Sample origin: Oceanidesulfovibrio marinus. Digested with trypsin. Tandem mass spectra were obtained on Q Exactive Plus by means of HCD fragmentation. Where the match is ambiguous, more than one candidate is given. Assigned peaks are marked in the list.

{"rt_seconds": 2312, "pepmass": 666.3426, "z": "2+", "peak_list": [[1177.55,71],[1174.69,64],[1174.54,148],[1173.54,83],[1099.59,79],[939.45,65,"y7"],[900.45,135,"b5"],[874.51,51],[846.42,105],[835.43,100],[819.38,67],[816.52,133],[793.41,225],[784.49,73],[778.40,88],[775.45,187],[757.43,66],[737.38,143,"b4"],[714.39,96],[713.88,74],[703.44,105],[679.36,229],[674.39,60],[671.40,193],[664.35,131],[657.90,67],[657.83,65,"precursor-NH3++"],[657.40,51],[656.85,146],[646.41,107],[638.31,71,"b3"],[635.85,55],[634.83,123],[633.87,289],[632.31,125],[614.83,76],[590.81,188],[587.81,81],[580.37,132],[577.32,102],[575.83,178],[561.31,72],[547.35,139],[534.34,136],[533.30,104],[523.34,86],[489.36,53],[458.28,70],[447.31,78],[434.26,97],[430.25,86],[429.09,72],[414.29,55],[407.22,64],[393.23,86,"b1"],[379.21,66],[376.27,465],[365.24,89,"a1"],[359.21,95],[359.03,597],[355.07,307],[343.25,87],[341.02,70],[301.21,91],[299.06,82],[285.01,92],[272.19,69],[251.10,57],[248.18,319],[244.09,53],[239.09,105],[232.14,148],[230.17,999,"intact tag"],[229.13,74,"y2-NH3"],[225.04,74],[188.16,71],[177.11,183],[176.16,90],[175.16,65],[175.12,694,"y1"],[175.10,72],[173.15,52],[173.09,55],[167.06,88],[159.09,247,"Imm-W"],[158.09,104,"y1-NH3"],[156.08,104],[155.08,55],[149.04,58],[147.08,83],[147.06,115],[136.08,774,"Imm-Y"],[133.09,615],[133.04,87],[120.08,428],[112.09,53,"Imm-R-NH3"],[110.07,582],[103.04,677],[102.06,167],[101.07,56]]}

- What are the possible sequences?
  (+229.16)-YNMVYWAR (highly likely)

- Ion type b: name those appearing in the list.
  b1, b3, b4 and b5.